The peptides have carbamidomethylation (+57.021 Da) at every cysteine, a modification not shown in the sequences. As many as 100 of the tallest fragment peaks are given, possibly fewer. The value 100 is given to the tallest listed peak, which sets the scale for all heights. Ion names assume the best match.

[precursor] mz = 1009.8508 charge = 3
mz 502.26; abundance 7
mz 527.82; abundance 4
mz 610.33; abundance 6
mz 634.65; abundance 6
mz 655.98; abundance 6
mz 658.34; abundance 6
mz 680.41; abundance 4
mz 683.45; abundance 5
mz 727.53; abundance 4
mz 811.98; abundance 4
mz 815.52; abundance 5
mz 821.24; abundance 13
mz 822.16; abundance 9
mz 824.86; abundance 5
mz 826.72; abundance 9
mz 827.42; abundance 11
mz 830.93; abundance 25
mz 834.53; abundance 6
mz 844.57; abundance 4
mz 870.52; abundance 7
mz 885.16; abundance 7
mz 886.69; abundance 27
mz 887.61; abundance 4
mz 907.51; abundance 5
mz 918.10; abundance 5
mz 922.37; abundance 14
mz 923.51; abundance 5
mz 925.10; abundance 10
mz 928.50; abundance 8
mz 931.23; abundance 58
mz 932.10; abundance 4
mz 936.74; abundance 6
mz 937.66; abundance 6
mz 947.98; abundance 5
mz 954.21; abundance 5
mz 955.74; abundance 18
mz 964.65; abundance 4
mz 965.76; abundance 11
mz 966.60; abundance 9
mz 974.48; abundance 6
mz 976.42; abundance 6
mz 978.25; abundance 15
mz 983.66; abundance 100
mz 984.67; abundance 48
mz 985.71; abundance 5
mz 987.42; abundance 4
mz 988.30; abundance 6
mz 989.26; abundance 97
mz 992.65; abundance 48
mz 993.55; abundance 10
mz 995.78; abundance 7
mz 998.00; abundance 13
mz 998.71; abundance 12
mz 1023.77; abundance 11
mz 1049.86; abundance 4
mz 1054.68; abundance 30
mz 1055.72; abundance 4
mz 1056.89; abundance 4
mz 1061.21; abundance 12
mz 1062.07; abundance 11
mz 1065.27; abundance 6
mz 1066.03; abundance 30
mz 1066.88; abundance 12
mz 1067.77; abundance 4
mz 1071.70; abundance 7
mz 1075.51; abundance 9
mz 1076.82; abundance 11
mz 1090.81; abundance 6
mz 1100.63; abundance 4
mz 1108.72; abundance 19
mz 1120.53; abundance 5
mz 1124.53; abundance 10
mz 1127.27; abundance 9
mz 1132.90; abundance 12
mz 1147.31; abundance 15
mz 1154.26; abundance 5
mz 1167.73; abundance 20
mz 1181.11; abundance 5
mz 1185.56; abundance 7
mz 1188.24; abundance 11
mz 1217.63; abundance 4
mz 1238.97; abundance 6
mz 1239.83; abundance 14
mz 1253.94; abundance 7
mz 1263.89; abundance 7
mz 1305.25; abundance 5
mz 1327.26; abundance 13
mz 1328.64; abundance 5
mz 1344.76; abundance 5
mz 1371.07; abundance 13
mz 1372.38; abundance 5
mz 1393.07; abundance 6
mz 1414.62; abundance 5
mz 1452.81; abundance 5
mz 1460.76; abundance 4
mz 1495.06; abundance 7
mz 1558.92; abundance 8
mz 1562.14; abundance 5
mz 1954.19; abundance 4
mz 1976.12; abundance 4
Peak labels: y7 at 815.52, b16-H2O++ at 821.24, y8 or b17-H2O++ at 886.69, b18++ at 931.23, y9 at 983.66, y9 iso1 at 984.67, y10 at 1054.68, y10 iso1 at 1055.72, b21++ at 1071.70, y11 at 1167.73, b25++ at 1263.89, y25-H2O++ at 1305.25, y19 at 1976.12
ID: VSITPNDVEPAESFATMALAPALAENVNR
P(correct): 0.90
PTMs: none; Theoretical neutral mass: 3026.5019 Da; Precursor mass error: +9.5 ppm; Matched intensity: 29%; Bonds covered: 7 of 28; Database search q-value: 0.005; Source protein: Probable eukaryotic initiation factor 4A (LINF_320009100, A0A6L0XLA9); Protein positions: 122-150; Protein's organism: Leishmania infantum; Order not fixed by the main ion series: V1-P10, A11-A18, L23-E25, N26-R29

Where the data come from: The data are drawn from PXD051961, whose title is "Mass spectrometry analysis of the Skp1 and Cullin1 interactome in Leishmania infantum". Sample organism: Leishmania infantum. The sample: material: promastigote cells; genotype: 3xmyc-mCherry::CUL1 tagged; treatment: anti-myc pull-down, bait CUL1; extract: anti-myc immunoprecipitate, on-bead tryptic digest. Proteins were proteolysed with trypsin. Data were collected with CID fragmentation on LTQ Orbitrap Velos. Fragments were measured at unit resolution, so match them within 0.5 m/z.